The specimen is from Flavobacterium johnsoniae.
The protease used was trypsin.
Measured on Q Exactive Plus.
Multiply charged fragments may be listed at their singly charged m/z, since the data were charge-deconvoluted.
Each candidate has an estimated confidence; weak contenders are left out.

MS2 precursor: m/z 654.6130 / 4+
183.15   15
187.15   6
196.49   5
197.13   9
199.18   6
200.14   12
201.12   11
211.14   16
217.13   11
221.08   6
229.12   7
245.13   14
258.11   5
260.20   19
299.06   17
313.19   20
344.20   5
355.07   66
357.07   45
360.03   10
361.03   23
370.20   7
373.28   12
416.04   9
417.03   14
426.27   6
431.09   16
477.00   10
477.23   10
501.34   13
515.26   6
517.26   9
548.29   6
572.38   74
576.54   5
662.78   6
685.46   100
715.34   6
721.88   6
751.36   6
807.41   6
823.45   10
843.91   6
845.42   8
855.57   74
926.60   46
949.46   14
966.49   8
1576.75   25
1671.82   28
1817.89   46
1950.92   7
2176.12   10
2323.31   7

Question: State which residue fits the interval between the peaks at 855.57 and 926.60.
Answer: The gap equals 71.03 and corresponds to alanine (A), which has a residue mass of 71.04.

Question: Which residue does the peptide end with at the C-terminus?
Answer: Residue: lysine (K).

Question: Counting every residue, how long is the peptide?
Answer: 24 residues long.

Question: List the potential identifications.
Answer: FPVSNEKDLTDKSDIAGILAQLLK (0.99)

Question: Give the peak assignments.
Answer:
- 187.15: y(3)^2
- 197.13: int PV
- 201.12: int DL-CO
- 217.13: a(2)
- 229.12: int DL
- 245.13: b(2)
- 260.20: y(2)
- 313.19: int LAQ
- 344.20: b(3)
- 373.28: y(3)
- 426.27: int ILAQ
- 501.34: y(4)
- 572.38: y(5)
- 685.46: y(6)
- 823.45: y(23)^3
- 845.42: b(15)^2
- 855.57: y(8)
- 926.60: y(9)
- 1576.75: b(14)
- 1671.82: b(15)-H2O
- 1817.89: b(17)

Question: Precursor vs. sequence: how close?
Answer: Calculated m/z: 654.6127; error: +0.4 ppm.

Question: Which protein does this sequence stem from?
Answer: Zinc protease (SAMN05444388_1068, A0A1M5PRW3), residues 534 to 557.